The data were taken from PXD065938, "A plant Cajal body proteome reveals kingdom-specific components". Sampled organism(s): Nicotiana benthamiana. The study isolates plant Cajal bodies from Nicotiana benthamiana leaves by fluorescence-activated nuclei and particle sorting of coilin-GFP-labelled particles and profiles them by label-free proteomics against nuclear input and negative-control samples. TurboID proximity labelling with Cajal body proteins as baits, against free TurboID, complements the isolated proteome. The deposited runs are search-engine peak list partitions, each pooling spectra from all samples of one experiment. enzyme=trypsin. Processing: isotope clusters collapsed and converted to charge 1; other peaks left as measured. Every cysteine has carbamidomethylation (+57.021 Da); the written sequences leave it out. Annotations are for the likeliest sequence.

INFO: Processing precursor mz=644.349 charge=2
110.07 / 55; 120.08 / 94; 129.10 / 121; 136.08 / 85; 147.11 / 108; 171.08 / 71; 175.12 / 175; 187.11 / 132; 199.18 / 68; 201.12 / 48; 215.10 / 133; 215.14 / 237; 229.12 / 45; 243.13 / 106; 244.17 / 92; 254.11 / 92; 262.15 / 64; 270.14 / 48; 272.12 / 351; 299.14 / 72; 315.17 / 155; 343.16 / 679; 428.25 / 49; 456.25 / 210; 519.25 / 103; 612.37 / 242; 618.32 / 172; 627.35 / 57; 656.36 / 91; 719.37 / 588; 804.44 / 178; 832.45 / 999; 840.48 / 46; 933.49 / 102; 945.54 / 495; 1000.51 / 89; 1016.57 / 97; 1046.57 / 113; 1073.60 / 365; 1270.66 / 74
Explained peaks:
  175.12 y1
  262.15 y2
  519.25 y4
  618.32 y5
  719.37 y6
  832.45 y7
  945.54 y8
  1016.57 y9
  1073.60 y10
  215.10 b2
  272.12 b3
  343.16 b4
  456.25 b5
  254.11 b3-H2O
  187.11 a2
  315.17 a4
  428.25 a5
  201.12 internal TV
  215.14 internal LT
Best match: (+26)-TSGAILTVQESR (prob. 85%); another sequence or form (prob. 15%)
Mods: an acetaldehyde adduct on the N-terminus
Calculated monoisotopic mass: 1286.6830 Da
Share of listed intensity explained: 72%
Cleavages seen: 9 of 11
Residues whose order the peaks leave open: T1-S2, Q9-E10